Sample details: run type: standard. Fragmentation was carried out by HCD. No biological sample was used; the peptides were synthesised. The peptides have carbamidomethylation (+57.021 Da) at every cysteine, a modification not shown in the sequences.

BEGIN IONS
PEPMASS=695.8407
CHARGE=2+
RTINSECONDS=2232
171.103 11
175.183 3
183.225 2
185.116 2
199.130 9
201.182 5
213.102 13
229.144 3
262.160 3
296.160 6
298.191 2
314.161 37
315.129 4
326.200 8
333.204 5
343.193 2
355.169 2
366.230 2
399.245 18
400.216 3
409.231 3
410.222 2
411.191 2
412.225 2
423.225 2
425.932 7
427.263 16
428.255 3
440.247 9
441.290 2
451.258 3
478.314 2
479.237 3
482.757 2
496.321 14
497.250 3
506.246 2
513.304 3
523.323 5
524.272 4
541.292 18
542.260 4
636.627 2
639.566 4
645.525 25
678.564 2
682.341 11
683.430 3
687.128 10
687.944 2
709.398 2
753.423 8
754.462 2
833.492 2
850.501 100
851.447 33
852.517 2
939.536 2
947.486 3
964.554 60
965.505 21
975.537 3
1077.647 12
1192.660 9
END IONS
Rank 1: TPDINPAWYASR
Match confidence: 60%
Close rivals: n/a
Observed mass: 1389.667 Da
Labelled peaks: y5 at 682.341